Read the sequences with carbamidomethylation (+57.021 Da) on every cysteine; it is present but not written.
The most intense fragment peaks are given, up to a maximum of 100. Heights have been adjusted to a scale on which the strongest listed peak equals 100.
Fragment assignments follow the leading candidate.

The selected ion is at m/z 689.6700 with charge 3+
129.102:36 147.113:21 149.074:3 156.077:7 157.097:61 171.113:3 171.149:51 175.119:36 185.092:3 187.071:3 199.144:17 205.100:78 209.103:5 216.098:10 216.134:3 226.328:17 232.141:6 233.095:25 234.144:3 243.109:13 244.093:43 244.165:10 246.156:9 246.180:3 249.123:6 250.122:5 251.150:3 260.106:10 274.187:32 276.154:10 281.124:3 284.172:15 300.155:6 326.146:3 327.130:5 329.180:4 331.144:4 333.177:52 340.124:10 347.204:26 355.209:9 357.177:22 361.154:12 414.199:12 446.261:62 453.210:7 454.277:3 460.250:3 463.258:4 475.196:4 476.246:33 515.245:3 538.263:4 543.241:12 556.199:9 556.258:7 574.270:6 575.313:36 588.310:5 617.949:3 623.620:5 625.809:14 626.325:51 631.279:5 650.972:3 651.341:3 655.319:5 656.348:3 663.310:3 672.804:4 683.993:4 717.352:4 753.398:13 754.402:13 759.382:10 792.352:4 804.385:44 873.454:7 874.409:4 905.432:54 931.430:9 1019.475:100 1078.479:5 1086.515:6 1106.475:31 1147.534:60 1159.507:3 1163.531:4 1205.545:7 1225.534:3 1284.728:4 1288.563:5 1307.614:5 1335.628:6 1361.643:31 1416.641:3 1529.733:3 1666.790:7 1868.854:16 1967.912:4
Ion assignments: 129.102 -> y1-H2O, 147.113 -> y1, 171.149 -> a2, 199.144 -> b2, 284.172 -> y2, 355.209 -> y3, 454.277 -> y4, 538.263 -> b5, 623.620 -> y17 3+, 651.341 -> b6, 655.319 -> y6-NH3, 683.993 -> precursor-NH3 3+, 759.382 -> y7, 874.409 -> y8, 931.430 -> y9, 1159.507 -> y11, 1288.563 -> y12, 1416.641 -> y13, 1529.733 -> y14, 1666.790 -> y15, 1868.854 -> y17, 1967.912 -> y18
Possible identities:
  VVSDHLKENNGDSSMVAHK, fairly high, 90%
Formula: C85H139N27O31S | Explained intensity: 16% | Backbone bonds with an ion: 14 of 18 | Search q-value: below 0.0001 | From protein: Protein phosphatase 1E (Ppm1e, Q80Z30) | Organism: Rattus norvegicus | Precursor neutral mass: 2065.988 Da | Stretches of unproven order: S3-D4, S13-M15
Likely interfering peptide: TMQNTNDVETAR/2 at m/z 690.32, with 175.119 -> y1, 233.095 -> b2, 246.156 -> y2, 347.204 -> y3, 361.154 -> b3, 475.196 -> b4, 476.246 -> y4, 575.313 -> y5, 804.385 -> y7, 905.432 -> y8, 1019.475 -> y9, 1147.534 -> y10

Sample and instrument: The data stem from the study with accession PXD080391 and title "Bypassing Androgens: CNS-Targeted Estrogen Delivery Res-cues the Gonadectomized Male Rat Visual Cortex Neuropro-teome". The sample was prepared from Rattus norvegicus. Experimental condition: strain: Brown Norway; material: visual cortex. Protease for the digest: trypsin. Measured on Orbitrap Exploris 480.